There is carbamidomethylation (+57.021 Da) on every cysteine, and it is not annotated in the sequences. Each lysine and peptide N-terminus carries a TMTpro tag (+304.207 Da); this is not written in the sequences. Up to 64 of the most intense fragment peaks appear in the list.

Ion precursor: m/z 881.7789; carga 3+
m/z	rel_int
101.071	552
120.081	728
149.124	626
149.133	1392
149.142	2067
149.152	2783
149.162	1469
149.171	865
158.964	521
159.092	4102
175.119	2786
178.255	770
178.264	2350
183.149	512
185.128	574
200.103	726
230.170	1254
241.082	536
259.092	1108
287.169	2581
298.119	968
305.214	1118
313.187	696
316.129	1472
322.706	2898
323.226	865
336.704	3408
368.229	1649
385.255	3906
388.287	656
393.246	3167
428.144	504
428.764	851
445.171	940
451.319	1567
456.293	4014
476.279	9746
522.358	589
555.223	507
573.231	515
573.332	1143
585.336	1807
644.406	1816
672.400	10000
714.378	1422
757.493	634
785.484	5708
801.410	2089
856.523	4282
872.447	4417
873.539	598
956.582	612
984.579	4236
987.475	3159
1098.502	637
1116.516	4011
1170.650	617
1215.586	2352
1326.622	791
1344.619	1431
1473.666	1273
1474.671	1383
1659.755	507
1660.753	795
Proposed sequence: GNPVIAQWEEVEDASEEAPLR
Certainty: confident
Modified residues: only the fixed ones | Formula: C109[13C]7H180N28[15N]2O40 | Calculated monoisotopic mass: 2642.3149 Da | Error: +0.0 ppm | Matched intensity: 73% | Bond coverage: 18 of 20 | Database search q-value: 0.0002 | Source protein: Isoform 2 of Sarcalumenin (Srl, Q7TQ48-1) | Residues: 450-470 | Taxon: Mus musculus | Precursor neutral mass: 2642.315 Da | Residues the ladder does not order: G1-N2, P19-L20
Peaks accounted for: 101.07 imm Q; 159.09 imm W; 175.12 y1; 185.13 internal IA; 200.10 internal AQ; 241.08 internal EE-H2O; 259.09 internal EE; 298.12 internal WE-H2O; 305.21 whole tag; 313.19 internal IAQ; 316.13 internal WE; 368.23 y3-NH3; 385.26 y3; 445.17 internal WEE; 456.29 y4; 476.28 b2; 573.23 internal QWEE; 573.33 b3; 585.34 y5; 644.41 a4; 672.40 b4; 714.38 y6; 757.49 a5; 785.48 b5; 801.41 y7; 856.52 b6; 872.45 y8; 956.58 a7; 984.58 b7; 987.48 y9; 1098.50 y10-H2O; 1116.52 y10; 1170.65 b8; 1215.59 y11; 1326.62 y12-H2O; 1344.62 y12; 1473.67 y13; 1474.67 y13 M+1; 1659.76 y14; 1660.75 y14 M+1

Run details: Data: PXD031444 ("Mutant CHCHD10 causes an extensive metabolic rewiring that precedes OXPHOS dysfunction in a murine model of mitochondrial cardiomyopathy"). The sample analysed here came from Mus musculus. The sample: material: heart. The protease used was trypsin. Fragmentation was carried out by HCD, with Orbitrap Fusion Lumos as the instrument.